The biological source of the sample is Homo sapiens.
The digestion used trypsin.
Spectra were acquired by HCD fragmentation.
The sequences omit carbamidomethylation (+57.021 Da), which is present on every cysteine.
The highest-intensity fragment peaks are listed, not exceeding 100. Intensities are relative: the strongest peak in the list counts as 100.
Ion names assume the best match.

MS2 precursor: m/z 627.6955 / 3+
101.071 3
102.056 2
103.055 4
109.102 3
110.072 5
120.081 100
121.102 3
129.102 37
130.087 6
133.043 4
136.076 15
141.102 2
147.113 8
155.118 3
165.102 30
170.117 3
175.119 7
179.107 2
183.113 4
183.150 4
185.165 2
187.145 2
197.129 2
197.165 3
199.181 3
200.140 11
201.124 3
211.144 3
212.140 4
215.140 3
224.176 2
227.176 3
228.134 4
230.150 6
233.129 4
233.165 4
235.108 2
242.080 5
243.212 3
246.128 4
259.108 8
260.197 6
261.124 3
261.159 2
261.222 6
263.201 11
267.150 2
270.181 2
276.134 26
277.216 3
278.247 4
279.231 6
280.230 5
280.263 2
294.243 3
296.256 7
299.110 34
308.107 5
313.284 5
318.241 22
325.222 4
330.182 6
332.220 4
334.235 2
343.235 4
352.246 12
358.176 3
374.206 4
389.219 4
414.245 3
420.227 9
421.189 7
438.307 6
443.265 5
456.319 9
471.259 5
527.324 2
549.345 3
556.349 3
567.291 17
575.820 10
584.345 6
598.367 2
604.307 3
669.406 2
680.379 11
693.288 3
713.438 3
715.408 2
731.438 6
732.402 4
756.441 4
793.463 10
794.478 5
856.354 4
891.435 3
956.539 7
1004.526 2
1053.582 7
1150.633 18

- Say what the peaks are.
  147.113 y1 +K, 260.197 y2 +I, 420.227 y3 +C, 567.291 y4 +F, 680.379 y5 +I, 793.463 y6 +L, 1053.582 y8 +PY, 1150.633 y9 +P, 575.820 y9++, 276.134 b2 +FQ, 389.219 b3 +L, 731.438 b6 +TKL, 129.102 y1-H2O, 130.087 y1-NH3, 259.108 b2-NH3, 713.438 b6-H2O, 325.222 LTK-H2O internal, 343.235 LTK internal, 358.176 PPY internal, 374.206 PYL internal, 421.189 IFC internal, 456.319 LTKL internal, 471.259 LPPY internal, 584.345 PPYLI internal, 101.071 Q immonium, 120.081 F immonium, 133.043 C(cam) immonium, 136.076 Y immonium

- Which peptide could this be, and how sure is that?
  - FQLTKLPPYLIFCIK	0.99